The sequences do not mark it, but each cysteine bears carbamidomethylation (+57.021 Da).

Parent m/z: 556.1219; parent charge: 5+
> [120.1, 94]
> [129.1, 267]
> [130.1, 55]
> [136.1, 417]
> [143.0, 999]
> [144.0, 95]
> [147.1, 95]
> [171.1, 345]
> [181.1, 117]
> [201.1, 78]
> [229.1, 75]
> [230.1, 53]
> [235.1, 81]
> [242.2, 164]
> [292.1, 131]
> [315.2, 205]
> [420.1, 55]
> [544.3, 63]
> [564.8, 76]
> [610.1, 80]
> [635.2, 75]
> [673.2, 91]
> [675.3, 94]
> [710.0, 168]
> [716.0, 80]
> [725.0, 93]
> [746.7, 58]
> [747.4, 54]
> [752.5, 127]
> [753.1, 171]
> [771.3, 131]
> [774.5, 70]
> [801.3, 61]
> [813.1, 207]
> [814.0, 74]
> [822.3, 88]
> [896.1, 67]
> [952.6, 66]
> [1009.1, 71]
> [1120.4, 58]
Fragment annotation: 147.1 is y1, 315.2 is y3, 544.3 is y5, 675.3 is y6, 822.3 is y7, 725.0 is y13^2, 774.5 is y14^2, 896.1 is y16^2, 952.6 is y17^2, 1009.1 is y18^2, 813.1 is y21^3, 171.1 is b2, 242.2 is b3, 129.1 is y1-H2O, 201.1 is y2-NH3, 143.0 is a2, 120.1 is immonium F, 136.1 is immonium Y
Interpretation: GLAVYQQLLDKVSLKGQLFMTKPAK
Confidence: 0.99
Mods: none; Formula: C128H214N32O34S; Calculated monoisotopic mass: 2775.5721 Da; Mass error: +0.4 ppm; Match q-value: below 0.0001; Organism: Drosophila melanogaster

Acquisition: The study covers Drosophila melanogaster and Homo sapiens. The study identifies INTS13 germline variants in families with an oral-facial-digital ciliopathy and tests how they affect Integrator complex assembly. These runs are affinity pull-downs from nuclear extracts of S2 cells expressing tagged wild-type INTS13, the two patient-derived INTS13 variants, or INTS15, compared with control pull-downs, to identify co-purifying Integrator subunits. The sample: strain: S2. enzyme=trypsin. The mass spectrometer was Orbitrap Fusion. Fragment masses are of low resolution, good to about 0.5 m/z.